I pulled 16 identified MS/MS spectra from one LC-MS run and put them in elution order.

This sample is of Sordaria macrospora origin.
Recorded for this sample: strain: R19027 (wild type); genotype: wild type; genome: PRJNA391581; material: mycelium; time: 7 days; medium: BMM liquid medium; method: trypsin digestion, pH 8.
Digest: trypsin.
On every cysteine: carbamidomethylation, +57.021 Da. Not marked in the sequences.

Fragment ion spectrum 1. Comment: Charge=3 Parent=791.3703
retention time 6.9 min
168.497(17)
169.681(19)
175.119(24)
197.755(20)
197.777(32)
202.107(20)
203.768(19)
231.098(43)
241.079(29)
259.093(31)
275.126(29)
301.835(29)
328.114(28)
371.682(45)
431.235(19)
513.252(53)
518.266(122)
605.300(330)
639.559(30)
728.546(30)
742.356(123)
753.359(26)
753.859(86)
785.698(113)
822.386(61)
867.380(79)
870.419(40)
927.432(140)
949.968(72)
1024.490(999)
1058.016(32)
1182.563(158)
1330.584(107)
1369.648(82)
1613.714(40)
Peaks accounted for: 175.12: y1 +R; 431.24: y5; 518.27: y6 +S; 605.30: y7 +S; 742.36: y8 +H; 371.68: y8^2+; 870.42: y10 +GA; 927.43: y11 +G; 1024.49: y12 +P; 1182.56: y14 +GT; 753.36: y17^2+ +HSV; 259.09: b2 +EE; 867.38: b8; 241.08: b2-18; 328.11: b3-18; 1330.58: b13-18; 231.10: a2; 785.70: precursor-17^3+; 275.13: internal-HH
First choice: EESEGVVHHSVGTPGGAHSSGAAGR, highly likely, 90%
Matched intensity: 79% | Source protein: SGF29 C-terminal domain-containing protein (SMACR_06921, A0A8S8ZZN4) | Order not shown by the fragments: S3-H8, H9-V11, G12-T13, G16-A17, G21-G24

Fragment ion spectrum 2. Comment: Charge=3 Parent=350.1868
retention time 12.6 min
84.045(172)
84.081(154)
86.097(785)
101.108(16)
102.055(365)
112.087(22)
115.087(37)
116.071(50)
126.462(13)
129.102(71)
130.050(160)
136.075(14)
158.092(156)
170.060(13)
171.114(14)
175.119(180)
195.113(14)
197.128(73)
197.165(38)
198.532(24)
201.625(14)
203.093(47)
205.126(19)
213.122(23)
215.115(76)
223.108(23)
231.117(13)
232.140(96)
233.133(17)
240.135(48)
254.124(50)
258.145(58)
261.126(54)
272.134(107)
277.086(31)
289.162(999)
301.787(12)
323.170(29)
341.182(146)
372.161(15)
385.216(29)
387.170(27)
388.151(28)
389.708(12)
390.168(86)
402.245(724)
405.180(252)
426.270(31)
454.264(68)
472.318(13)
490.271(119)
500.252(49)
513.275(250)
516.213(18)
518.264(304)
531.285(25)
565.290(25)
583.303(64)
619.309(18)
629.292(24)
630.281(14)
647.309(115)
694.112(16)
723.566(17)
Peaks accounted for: 175.12: y1 +R; 232.14: y2 +G; 289.16: y3 +G; 402.25: y4 +L; 201.63: y4^2+; 531.29: y5 +E; 258.15: b2 +KE; 405.18: b3 +M[Oxidation]; 203.09: b3^2+; 518.26: b4 +L; 647.31: b5 +E; 158.09: y1-17; 215.12: y2-17; 272.13: y3-17; 385.22: y4-17; 513.28: y5-18; 240.14: b2-18; 341.18: b3-64; 387.17: b3-18; 388.15: b3-17; 454.26: b4-64; 500.25: b4-18; 629.29: b5-18; 630.28: b5-17; 101.11: a1; 490.27: a4; 619.31: a5; 171.11: internal-LG; 233.13: internal-M[Oxidation]L-28; 261.13: internal-M[Oxidation]L; 277.09: internal-EM[Oxidation]; 372.16: internal-EM[Oxidation]L-18; 390.17: internal-EM[Oxidation]L; 84.05: imm(E-18); 84.08: imm(K-17); 86.10: imm(L/I); 102.06: imm(E); 112.09: imm(R-17)
First choice: KEM[Oxidation]LELGGR, almost certain, 99%
Matched intensity: 87% | Source protein: BTB domain-containing protein (SMACR_07310, A0A8S8ZHR1) | Order not shown by the fragments: K1-E2

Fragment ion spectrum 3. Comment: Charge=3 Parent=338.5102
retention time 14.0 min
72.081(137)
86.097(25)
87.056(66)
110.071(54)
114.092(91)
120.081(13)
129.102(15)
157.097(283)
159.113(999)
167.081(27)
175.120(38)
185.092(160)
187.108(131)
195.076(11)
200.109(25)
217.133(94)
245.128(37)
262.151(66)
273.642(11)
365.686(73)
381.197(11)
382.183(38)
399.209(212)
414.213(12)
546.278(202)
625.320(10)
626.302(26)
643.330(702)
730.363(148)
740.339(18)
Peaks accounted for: 175.12: y1 +R; 262.15: y2 +S; 399.21: y3 +H; 200.11: y3^2+; 546.28: y4 +F; 273.64: y4^2+; 643.33: y5 +P; 730.36: y6 +S; 365.69: y6^2+; 414.21: y7^2+ +P; 187.11: b2 +SV; 245.13: y2-17; 381.20: y3-18; 382.18: y3-17; 625.32: y5-18; 626.30: y5-17; 159.11: a2; 157.10: internal-PS-28; 167.08: internal-PS-18; 185.09: internal-PS; 72.08: imm(V); 110.07: imm(H); 120.08: imm(F)
First choice: SVPSPFHSR, almost certain, 99%
Matched intensity: 91% | Source protein: Glycosyltransferase family 28 N-terminal domain-containing protein (SMACR_05173, A0A8S8ZVY4) | Order not shown by the fragments: S1-V2

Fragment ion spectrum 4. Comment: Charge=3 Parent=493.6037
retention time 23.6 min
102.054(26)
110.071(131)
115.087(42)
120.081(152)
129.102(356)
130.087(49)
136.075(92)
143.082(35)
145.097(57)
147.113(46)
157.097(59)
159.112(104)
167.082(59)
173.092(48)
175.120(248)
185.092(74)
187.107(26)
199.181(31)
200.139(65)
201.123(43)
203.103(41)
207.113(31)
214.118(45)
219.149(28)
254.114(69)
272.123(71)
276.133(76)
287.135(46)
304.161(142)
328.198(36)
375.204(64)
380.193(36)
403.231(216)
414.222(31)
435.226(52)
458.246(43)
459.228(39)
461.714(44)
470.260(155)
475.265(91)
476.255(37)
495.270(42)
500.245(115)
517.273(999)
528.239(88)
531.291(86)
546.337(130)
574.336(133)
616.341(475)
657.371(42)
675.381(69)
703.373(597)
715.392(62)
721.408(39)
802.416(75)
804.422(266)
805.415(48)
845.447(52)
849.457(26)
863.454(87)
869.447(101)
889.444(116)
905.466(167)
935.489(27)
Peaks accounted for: 175.12: y1 +R; 304.16: y2 +E; 403.23: y3 +V; 517.27: y4 +N; 616.34: y5 +V; 703.37: y6 +S; 804.42: y7 +T; 905.47: y8 +T; 200.14: b2 +AK; 328.20: b3 +Q; 475.27: b4 +F; 574.34: b5 +V; 675.38: b6 +T; 863.45: b8 +TS; 287.14: y2-17; 500.25: y4-17; 458.25: b4-17; 657.37: b6-18; 845.45: b8-18; 546.34: a5; 159.11: internal-SV-28; 185.09: internal-TT-18; 187.11: internal-SV; 201.12: internal-VT; 203.10: internal-TT; 214.12: internal-VN; 276.13: internal-QF; 375.20: internal-QFV; 102.05: imm(E); 120.08: imm(F)
First choice: AKQFVTTSVNVER, almost certain, 98%
Matched intensity: 67% | Source protein: Dihydroneopterin aldolase/epimerase domain-containing protein (SMACR_04808, A0A8S8ZRG6) | Order not shown by the fragments: A1-K2

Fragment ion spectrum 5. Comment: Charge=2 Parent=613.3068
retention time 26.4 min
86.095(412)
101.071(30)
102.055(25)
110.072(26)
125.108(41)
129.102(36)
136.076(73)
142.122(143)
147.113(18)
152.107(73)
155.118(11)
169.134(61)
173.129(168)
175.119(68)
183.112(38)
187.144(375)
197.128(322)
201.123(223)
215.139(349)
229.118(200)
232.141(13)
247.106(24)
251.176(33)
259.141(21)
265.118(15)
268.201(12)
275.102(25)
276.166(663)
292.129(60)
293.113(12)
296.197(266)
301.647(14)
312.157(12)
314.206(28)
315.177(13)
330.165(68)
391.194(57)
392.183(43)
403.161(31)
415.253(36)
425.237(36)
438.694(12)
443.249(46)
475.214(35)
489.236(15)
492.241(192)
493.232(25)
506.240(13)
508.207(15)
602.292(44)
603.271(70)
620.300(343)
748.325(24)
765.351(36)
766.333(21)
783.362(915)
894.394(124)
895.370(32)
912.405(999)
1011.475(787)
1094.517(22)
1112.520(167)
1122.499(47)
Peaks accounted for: 175.12: y1 +R; 276.17: y2 +T; 391.19: y3 +D; 492.24: y4 +T; 620.30: y5 +Q; 783.36: y6 +Y; 392.18: y6^2+; 912.41: y7 +E; 1011.48: y8 +V; 506.24: y8^2+; 1112.52: y9 +T; 215.14: b2 +LT; 314.21: b3 +V; 443.25: b4 +E; 259.14: y2-17; 475.21: y4-17; 602.29: y5-18; 603.27: y5-17; 301.65: y5-18^2+; 765.35: y6-18; 766.33: y6-17; 894.39: y7-18; 895.37: y7-17; 1094.52: y9-18; 197.13: b2-18; 296.20: b3-18; 425.24: b4-18; 187.14: a2; 415.25: a4; 173.13: internal-TV-28; 183.11: internal-TV-18; 201.12: internal-TV; 229.12: internal-VE; 265.12: internal-EY-28; 275.10: internal-EY-18; 292.13: internal-YQ; 293.11: internal-EY; 312.16: internal-TVE-18; 330.17: internal-TVE; 493.23: internal-TVEY; 508.21: internal-YQTD; 86.10: imm(L/I); 101.07: imm(Q); 102.06: imm(E); 136.08: imm(Y)
First choice: LTVEYQTDTR, almost certain, 99%
Matched intensity: 92% | Source protein: alpha-glucosidase (SMACR_08660, A0A8S8ZKC9) | Order not shown by the fragments: none

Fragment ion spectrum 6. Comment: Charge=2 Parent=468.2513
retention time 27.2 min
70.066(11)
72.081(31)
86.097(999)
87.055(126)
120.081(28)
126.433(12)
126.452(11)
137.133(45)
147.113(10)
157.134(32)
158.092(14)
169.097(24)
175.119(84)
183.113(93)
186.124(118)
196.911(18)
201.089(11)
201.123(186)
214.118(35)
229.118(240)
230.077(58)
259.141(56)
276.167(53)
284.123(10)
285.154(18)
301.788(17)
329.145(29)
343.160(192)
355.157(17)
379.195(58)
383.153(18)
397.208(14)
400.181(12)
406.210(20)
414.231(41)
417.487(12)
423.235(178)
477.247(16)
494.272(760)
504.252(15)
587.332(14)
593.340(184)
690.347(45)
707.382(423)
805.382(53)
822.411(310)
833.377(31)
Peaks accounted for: 175.12: y1 +R; 276.17: y2 +T; 423.24: y3 +F; 494.27: y4 +A; 593.34: y5 +V; 707.38: y6 +N; 822.41: y7 +D; 229.12: b2 +ID; 343.16: b3 +N; 158.09: y1-17; 259.14: y2-17; 406.21: y3-17; 477.25: y4-17; 805.38: y7-17; 201.12: a2; 186.12: internal-NV-28; 214.12: internal-NV; 230.08: internal-DN; 285.15: internal-NVA; 329.15: internal-DNV; 400.18: internal-DNVA; 72.08: imm(V); 86.10: imm(L/I); 87.06: imm(N); 120.08: imm(F)
First choice: IDNVAFTR, almost certain, 99%
Matched intensity: 88% | Source protein: Transketolase-like pyrimidine-binding domain-containing protein (SMACR_04160, A0A8S8ZP83) | Order not shown by the fragments: none

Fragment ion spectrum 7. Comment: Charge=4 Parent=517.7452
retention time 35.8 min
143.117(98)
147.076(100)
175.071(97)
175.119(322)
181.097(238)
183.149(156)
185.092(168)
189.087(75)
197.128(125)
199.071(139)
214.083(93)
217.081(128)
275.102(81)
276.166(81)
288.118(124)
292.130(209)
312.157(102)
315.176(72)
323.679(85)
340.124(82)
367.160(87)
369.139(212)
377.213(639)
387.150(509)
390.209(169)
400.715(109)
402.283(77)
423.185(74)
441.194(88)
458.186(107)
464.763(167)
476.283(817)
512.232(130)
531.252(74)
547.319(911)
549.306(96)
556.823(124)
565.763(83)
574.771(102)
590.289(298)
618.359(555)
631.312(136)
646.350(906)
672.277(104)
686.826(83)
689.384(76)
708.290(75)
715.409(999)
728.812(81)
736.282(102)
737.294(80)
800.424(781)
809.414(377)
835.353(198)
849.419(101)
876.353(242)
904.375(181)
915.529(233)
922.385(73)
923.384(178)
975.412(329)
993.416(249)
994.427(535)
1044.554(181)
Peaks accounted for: 175.12: y1 +R; 276.17: y2 +T; 377.21: y3 +T; 476.28: y4 +V; 547.32: y5 +A; 618.36: y6 +A; 689.38: y7 +A; 736.28: b6; 835.35: b7 +V; 922.39: b8 +S; 993.42: b9 +A; 904.38: b8-18; 975.41: b9-18; 708.29: a6; 387.15: internal-PSSD; 458.19: internal-PSSDA
First choice: AGCFHYVSAPSSDAAAVTTR, almost certain, 99%
Matched intensity: 37% | Source protein: Aspartate aminotransferase (SMACR_01203, A0A8S8ZXZ0) | Order not shown by the fragments: A1-Y6, P10-D13

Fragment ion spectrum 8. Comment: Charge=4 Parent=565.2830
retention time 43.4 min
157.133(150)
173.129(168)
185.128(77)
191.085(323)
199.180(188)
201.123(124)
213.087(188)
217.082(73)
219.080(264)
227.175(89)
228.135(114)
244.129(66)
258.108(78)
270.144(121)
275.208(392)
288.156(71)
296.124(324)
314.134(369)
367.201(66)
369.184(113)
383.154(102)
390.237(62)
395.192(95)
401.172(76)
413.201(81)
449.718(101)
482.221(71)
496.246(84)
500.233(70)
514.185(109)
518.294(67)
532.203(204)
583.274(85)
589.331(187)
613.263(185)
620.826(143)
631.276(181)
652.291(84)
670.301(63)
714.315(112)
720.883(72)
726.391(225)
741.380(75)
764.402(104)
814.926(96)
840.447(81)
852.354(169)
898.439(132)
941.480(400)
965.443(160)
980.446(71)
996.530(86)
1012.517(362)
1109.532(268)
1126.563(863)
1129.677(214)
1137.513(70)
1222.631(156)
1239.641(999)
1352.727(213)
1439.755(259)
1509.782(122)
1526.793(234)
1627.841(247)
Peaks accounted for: 275.21: y2 +KK; 390.24: y3 +D; 518.29: y4 +Q; 589.33: y5 +A; 726.39: y6 +H; 941.48: y8 +SQ; 1012.52: y9 +A; 1126.56: y10 +N; 1239.64: y11 +L; 1352.73: y12 +I; 1439.76: y13 +S; 1526.79: y14 +S; 1627.84: y15 +T; 219.08: b2 +MS; 532.20: b5 +PDT; 631.28: b6 +V; 1109.53: y10-17; 613.26: b6-18; 714.32: b7-18; 191.09: a2; 173.13: internal-TV-28; 199.18: internal-IL-28; 201.12: internal-TV; 213.09: internal-PD; 217.08: internal-DT; 227.18: internal-IL; 228.14: internal-LN; 244.13: internal-DK; 270.14: internal-VTS-18; 288.16: internal-VTS; 296.12: internal-PDT-18; 314.13: internal-PDT; 413.20: internal-PDTV
First choice: MSPDTVTSSILNASQHAQDKK, almost certain, 99%
Matched intensity: 72% | Source protein: Uncharacterized protein (SMACR_06327, A0A8S9A173) | Order not shown by the fragments: M1-S2, P3-T5, S14-Q15

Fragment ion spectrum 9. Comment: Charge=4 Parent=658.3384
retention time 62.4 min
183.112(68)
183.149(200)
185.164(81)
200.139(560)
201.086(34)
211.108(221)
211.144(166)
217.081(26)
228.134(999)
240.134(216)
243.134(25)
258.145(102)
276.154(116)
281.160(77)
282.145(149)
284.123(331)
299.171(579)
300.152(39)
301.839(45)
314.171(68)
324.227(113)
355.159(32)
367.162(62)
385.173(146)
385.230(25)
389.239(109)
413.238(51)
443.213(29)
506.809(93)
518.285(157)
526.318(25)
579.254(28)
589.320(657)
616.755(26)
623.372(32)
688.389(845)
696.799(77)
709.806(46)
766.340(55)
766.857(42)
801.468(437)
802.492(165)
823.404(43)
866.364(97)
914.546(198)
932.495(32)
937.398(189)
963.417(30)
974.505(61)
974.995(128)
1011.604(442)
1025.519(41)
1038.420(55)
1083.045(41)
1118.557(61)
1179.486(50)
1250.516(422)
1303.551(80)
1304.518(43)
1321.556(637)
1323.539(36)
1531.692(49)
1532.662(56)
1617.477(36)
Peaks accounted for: 276.15: y2 +EK; 389.24: y3 +I; 518.29: y4 +E; 589.32: y5 +A; 688.39: y6 +V; 801.47: y7 +L; 914.55: y8 +L; 1011.60: y9 +P; 974.51: y18^2+; 228.13: b2 +NL; 299.17: b3 +A; 258.15: y2-18; 211.11: b2-17; 281.16: b3-18; 282.15: b3-17; 766.34: b15-17^2+; 200.14: a2; 183.15: internal-PL-28; 201.09: internal-EA; 211.14: internal-PL; 217.08: internal-DT; 240.13: internal-APA; 243.13: internal-EI; 284.12: internal-PAD; 314.17: internal-AEI; 324.23: internal-PLL; 355.16: internal-APAD; 385.17: internal-PADT; 413.24: internal-LVAE; 443.21: internal-AEIE; 579.25: internal-PETNH; 623.37: internal-PLLVAE
First choice: NLAPADTPETNHSEAAPLLVAEIEK, highly likely, 90%
Matched intensity: 71% | Source protein: Superoxide dismutase (SMACR_03915, A0A8S9A464) | Order not shown by the fragments: N1-L2, P4-T7, P8-A16, E24-K25

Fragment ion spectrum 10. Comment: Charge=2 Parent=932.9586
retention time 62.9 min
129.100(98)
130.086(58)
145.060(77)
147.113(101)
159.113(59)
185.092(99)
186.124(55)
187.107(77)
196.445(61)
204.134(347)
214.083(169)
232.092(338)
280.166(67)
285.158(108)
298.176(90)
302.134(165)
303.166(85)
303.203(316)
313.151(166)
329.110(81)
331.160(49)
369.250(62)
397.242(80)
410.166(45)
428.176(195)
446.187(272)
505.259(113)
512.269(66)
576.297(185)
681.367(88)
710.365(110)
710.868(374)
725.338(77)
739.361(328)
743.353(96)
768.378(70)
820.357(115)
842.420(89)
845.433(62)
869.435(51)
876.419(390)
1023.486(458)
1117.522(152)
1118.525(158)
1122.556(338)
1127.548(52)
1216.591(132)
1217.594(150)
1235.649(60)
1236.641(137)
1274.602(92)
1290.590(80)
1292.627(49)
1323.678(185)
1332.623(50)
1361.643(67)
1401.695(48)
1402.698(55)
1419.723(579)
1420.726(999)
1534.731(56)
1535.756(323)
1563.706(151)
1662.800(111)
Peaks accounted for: 147.11: y1 +K; 204.13: y2 +G; 303.20: y3 +V; 505.26: y5 +SD; 576.30: y6 +A; 739.36: y7 +Y; 876.42: y8 +H; 1023.49: y9 +F; 1122.56: y10 +V; 1235.65: y11 +L; 1419.72: y13 +PS; 710.37: y13^2+; 145.06: b2 +SG; 232.09: b3 +S; 331.16: b4 +V; 446.19: b5 +D; 743.35: b8 +PSL; 842.42: b9 +V; 130.09: y1-17; 186.12: y2-18; 187.11: y2-17; 1402.70: y13-17; 214.08: b3-18; 313.15: b4-18; 428.18: b5-18; 725.34: b8-18; 303.17: a4; 185.09: internal-PS; 280.17: internal-PSL-18; 298.18: internal-PSL; 302.13: internal-SVD; 397.24: internal-PSLV; 681.37: internal-PSLVFH; 1420.73: y13 iso1
First choice: SGSVDPSLVFHYASDVGK, almost certain, 99%
Matched intensity: 68% | Source protein: Probable acetate kinase (SMACR_04303, A0A8S8ZY34) | Order not shown by the fragments: S1-G2, P6-S7, S14-D15

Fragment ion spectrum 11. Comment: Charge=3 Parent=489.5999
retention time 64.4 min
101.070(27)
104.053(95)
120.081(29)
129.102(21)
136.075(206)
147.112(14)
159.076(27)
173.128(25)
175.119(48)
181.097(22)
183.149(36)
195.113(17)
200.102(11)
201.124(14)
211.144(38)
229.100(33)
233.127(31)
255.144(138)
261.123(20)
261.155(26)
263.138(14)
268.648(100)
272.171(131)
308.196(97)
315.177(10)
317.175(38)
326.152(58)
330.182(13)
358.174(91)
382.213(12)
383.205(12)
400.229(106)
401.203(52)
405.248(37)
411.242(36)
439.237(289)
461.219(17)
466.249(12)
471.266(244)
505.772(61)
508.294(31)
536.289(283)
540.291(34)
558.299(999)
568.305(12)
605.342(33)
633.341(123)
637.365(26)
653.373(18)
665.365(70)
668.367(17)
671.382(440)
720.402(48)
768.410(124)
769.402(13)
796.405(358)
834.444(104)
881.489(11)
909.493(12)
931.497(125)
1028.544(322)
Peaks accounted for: 175.12: y1 +R; 272.17: y2 +P; 400.23: y3 +Q; 471.27: y4 +A; 558.30: y5 +S; 671.38: y6 +L; 834.44: y7 +Y; 931.50: y8 +P; 466.25: y8^2+; 1028.54: y9 +P; 668.37: y12^2+ +PPL; 229.10: b2 +MP; 326.15: b3 +P; 439.24: b4 +L; 536.29: b5 +P; 633.34: b6 +P; 796.41: b7 +Y; 909.49: b8 +L; 255.14: y2-17; 383.21: y3-17; 540.29: y5-18; 653.37: y6-18; 505.77: y9-18^2+; 411.24: a4; 508.29: a5; 605.34: a6; 768.41: a7; 881.49: a8; 159.08: internal-SA; 173.13: internal-LS-28; 183.15: internal-PL-28; 195.11: internal-PP; 200.10: internal-AQ; 201.12: internal-LS; 211.14: internal-PL; 233.13: internal-PY-28; 261.12: internal-PY; 308.20: internal-PPL; 358.17: internal-PPY; 405.25: internal-PPLP; 665.37: internal-PPLPPY; 101.07: imm(Q); 104.05: imm(M); 136.08: imm(Y)
First choice: MPPLPPYLSAQPR, almost certain, 99%
Matched intensity: 92% | Source protein: Uncharacterized protein (SMACR_03215, A0A8S9A5P8) | Order not shown by the fragments: none

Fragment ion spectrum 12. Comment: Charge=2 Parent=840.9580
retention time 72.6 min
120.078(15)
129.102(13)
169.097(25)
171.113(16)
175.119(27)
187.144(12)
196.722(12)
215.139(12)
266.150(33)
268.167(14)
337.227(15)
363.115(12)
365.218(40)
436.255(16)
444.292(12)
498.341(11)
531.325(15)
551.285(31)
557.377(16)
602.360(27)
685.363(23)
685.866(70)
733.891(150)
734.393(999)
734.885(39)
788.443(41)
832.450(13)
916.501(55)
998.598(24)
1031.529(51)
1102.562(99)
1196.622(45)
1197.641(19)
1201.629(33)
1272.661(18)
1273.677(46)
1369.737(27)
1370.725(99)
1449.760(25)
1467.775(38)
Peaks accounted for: 175.12: y1 +R; 531.33: y5; 602.36: y6 +A; 788.44: y7 +W; 916.50: y8 +Q; 1031.53: y9 +D; 1102.56: y10 +A; 1201.63: y11 +V; 1272.66: y12 +A; 1369.74: y13 +P; 685.36: y13^2+; 733.89: y14^2+ +P; 215.14: b2 +LT; 1449.76: y14-17; 187.14: a2; 832.45: precursor-17^2+; 266.15: internal-PPA; 268.17: internal-PAV; 365.22: internal-PPAV; 436.26: internal-PPAVA; 551.29: internal-PPAVAD
First choice: LTPPAVADQWAATLAR, almost certain, 99%
Matched intensity: 33% | Source protein: BPL/LPL catalytic domain-containing protein (SMACR_01286, A0A8S8ZXT2) | Order not shown by the fragments: L1-T2, A12-A15

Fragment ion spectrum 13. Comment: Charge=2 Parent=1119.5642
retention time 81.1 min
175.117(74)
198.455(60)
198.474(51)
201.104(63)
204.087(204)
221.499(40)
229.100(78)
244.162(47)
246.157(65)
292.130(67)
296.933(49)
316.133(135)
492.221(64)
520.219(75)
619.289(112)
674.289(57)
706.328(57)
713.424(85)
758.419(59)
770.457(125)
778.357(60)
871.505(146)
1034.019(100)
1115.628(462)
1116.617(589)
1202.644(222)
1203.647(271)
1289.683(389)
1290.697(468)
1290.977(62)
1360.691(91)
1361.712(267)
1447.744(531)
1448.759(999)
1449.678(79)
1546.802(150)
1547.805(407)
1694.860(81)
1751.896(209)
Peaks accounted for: 175.12: y1 +R; 246.16: y2 +A; 713.42: y7; 770.46: y8 +G; 871.51: y9 +T; 1115.63: y11 +PF; 1202.64: y12 +S; 1289.68: y13 +S; 1447.74: y15 +SA; 1546.80: y16 +V; 674.29: b7-18; 292.13: internal-SGF; 316.13: internal-PMS; 520.22: internal-PMSGF; 619.29: internal-PMSGFV; 1203.65: y12 iso1; 1290.70: y13 iso1
First choice: TAPMSGFVSASSPFTGPGLSLAR, highly likely, 90%
Matched intensity: 48% | Source protein: Ral2 protein (SMACR_07436, A0A8S8ZMW1) | Order not shown by the fragments: T1-F7, S9-A10, P13-F14, P17-L21

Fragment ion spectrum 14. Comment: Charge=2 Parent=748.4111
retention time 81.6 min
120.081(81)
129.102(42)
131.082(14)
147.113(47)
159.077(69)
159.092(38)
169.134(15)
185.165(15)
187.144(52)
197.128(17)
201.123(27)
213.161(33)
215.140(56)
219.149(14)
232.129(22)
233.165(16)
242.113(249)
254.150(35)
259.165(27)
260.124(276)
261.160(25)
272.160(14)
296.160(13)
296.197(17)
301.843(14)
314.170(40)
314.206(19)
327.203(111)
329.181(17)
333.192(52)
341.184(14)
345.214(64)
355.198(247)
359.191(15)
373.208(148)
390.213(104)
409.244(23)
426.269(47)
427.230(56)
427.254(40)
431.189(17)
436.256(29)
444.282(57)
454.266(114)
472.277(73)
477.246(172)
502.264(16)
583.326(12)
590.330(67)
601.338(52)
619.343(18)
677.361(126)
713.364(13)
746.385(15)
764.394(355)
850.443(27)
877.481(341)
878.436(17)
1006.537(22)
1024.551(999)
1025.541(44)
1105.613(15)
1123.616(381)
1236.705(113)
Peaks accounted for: 147.11: y1 +K; 333.19: y2 +W; 390.21: y3 +G; 477.25: y4 +S; 590.33: y5 +L; 677.36: y6 +S; 764.39: y7 +S; 877.48: y8 +I; 1024.55: y9 +F; 1123.62: y10 +V; 1236.71: y11 +L; 159.08: b2 +TG; 260.12: b3 +T; 373.21: b4 +L; 472.28: b5 +V; 619.34: b6 +F; 129.10: y1-18; 746.39: y7-18; 1006.54: y9-18; 1105.61: y10-18; 242.11: b3-18; 355.20: b4-18; 454.27: b5-18; 601.34: b6-18; 131.08: a2; 232.13: a3; 345.21: a4; 444.28: a5; 185.17: internal-LV-28; 187.14: internal-TL-28; 197.13: internal-TL-18; 201.12: internal-IS; 213.16: internal-LV; 215.14: internal-TL; 233.17: internal-FI-28; 254.15: internal-GTL-18; 261.16: internal-FI; 272.16: internal-GTL; 296.20: internal-TLV-18; 314.21: internal-TLV; 120.08: imm(F); 159.09: imm(W)
First choice: TGTLVFISSLSGWK, almost certain, 99%
Matched intensity: 88% | Source protein: NAD(P)-binding protein (SMACR_08709, A0A8S8ZPM6) | Order not shown by the fragments: T1-G2

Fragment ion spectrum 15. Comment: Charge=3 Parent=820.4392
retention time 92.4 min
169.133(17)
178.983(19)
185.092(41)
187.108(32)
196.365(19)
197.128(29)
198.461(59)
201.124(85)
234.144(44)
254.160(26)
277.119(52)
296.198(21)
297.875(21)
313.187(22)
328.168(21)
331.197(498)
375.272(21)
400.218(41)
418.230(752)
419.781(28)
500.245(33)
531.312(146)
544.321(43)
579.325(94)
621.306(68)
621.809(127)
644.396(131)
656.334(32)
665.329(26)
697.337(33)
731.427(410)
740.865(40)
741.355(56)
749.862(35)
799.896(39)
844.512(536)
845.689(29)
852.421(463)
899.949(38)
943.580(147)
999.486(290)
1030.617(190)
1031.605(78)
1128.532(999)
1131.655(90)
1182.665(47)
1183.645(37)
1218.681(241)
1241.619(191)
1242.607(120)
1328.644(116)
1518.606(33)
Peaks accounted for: 234.14: y2 +SK; 331.20: y3 +P; 418.23: y4 +S; 531.31: y5 +L; 644.40: y6 +L; 731.43: y7 +S; 844.51: y8 +L; 943.58: y9 +V; 1030.62: y10 +S; 1131.66: y11 +T; 1218.68: y12 +S; 254.16: b2 +RP; 579.33: b5 +PID; 852.42: b8 +SGE; 999.49: b9 +F; 500.25: b9^2+; 1128.53: b10 +E; 1241.62: b11 +L; 621.31: b11^2+; 1328.64: b12 +S; 313.19: y3-18; 400.22: y4-18; 749.86: b14-18^2+; 799.90: b15-17^2+; 899.95: b17-17^2+; 185.09: internal-SP; 187.11: internal-SV; 201.12: internal-LS; 277.12: internal-EF
First choice: RPPIDSGEFELSTSVLSLLSPSK, almost certain, 99%
Matched intensity: 86% | Source protein: Uncharacterized protein (SMACR_00735, A0A8S9A2D8) | Order not shown by the fragments: R1-P2, P3-D5, S6-E8, S22-K23

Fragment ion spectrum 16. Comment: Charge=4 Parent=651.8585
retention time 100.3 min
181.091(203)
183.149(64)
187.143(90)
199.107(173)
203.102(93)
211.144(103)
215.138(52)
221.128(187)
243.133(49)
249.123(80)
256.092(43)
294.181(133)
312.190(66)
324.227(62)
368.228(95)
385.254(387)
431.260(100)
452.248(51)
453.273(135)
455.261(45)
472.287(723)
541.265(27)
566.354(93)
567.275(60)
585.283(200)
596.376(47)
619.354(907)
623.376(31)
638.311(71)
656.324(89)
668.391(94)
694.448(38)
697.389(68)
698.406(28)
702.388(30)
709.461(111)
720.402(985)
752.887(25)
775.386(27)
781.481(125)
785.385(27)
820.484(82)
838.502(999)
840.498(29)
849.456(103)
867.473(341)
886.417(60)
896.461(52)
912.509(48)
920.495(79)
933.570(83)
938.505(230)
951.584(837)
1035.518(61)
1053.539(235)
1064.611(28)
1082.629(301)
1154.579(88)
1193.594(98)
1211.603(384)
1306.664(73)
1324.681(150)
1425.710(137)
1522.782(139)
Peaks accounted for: 385.25: y3 +PIR; 472.29: y4 +S; 619.35: y5 +F; 720.40: y6 +T; 867.47: y7 +F; 938.51: y8 +A; 1053.54: y9 +D; 1154.58: y10 +T; 1211.60: y11 +G; 1324.68: y12 +L; 1522.78: y14 +PT; 596.38: b6; 709.46: b7 +L; 838.50: b8 +E; 951.58: b9 +L; 1082.63: b10 +M; 455.26: y4-17; 702.39: y6-18; 849.46: y7-18; 920.50: y8-18; 1035.52: y9-18; 1193.59: y11-18; 1306.66: y12-18; 752.89: y14-18^2+; 368.23: b4-18; 820.48: b8-18; 933.57: b9-18; 1064.61: b10-18; 183.15: internal-PL-28; 187.14: internal-TL-28; 199.11: internal-PT; 211.14: internal-PL; 215.14: internal-TL; 221.13: internal-FT-28; 243.13: internal-LE; 249.12: internal-FT; 294.18: internal-PTL-18; 312.19: internal-PTL; 324.23: internal-PLL; 453.27: internal-PLLE; 566.35: internal-PLLEL; 585.28: internal-PTLGTD; 697.39: internal-PLLELM
First choice: GLSKPLLELMPTLGTDAFTFSPIR, almost certain, 99%
Matched intensity: 87% | Source protein: Thiazole biosynthetic enzyme (SMACR_06409, A0A8S8ZIK3) | Order not shown by the fragments: G1-L6, P11-T12, P22-R24